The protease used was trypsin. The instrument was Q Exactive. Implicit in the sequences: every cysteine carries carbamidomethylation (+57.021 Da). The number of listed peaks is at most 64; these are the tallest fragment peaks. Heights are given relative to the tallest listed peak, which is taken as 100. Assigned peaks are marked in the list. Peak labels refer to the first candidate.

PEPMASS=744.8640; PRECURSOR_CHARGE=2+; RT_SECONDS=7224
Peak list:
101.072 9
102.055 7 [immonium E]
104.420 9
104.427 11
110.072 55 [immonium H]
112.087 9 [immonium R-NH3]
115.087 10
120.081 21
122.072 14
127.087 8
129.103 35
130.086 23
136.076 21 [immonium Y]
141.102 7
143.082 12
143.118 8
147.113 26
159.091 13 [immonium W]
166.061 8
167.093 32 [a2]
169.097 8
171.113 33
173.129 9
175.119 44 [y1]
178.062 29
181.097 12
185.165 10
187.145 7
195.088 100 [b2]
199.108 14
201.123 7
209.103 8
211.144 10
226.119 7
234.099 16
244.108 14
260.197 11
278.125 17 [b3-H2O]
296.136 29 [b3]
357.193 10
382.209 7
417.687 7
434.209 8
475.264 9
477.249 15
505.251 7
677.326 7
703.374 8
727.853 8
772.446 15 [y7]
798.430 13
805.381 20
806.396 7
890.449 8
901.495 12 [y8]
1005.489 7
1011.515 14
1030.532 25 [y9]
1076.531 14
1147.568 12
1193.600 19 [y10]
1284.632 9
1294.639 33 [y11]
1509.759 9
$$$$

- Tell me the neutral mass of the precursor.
  Taking the proton mass 1.00728 off the m/z and then multiplying by 2 gives 1487.713 Da.

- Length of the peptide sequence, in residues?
  The peptide has 13 residues.

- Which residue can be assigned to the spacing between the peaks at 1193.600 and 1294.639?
  The gap equals 101.039 and corresponds to threonine (T), which has a residue mass of 101.048.

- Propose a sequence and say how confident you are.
  GHTYEEGGALWLR
Est. probability: 99%

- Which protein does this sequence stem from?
  Arginine--tRNA ligase (argS, Q7WDQ0), residues 286 to 298.

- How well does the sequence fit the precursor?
  Against the calculated m/z of 744.8651, the error is -1.5 ppm.

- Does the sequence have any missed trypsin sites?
  Count: 0.

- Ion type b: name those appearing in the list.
  b2 and b3.